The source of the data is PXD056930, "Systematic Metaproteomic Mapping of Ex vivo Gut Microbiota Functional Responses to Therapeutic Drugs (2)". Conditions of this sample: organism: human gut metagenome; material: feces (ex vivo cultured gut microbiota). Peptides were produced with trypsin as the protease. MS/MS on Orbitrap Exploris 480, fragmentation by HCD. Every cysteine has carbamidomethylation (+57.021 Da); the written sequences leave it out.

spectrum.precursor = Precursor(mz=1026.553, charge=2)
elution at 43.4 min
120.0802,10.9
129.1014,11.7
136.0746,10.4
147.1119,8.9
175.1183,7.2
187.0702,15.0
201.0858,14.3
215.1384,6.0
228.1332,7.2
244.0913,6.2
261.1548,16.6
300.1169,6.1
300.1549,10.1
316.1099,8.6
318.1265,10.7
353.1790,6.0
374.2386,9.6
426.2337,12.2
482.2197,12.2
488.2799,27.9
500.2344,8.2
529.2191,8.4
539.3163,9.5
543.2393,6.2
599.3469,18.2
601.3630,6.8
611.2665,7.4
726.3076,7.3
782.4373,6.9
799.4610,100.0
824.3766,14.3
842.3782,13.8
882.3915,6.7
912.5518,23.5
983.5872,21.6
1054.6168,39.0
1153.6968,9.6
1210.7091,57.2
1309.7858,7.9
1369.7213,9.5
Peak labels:
y1 +K	147.11
y3 +GG	261.15
y4 +I	374.24
y5 +N	488.28
y6 +I	601.36
y8 +PT	799.46
y9 +L	912.55
y10 +A	983.59
y11 +A	1054.62
y12 +V	1153.70
y13 +G	1210.71
y14 +V	1309.79
b2 +EA	201.09
b5 +LGE	500.23
b8 +ENV	842.38
y1-H2O	129.10
y8-NH3	782.44
b4-H2O	353.18
b5-H2O	482.22
b6-H2O	611.27
b8-H2O	824.38
b9-NH3	882.39
internal GE	187.07
internal TI	215.14
internal IN	228.13
internal EN	244.09
internal LGE	300.15
internal GEE	316.11
internal PTIN	426.23
internal PTINI	539.32
First choice: EALGEENVGVAALPTINIGGK (confidence 99%)
PTMs: none; Formula: C89H150N24O31; Theoretical neutral mass: 2051.0899 Da; Share of listed intensity explained: 84%; Backbone bonds with an ion: 14 of 20; Order taken from the database: E1-A2, L3-E5, E6-N7, P14-T15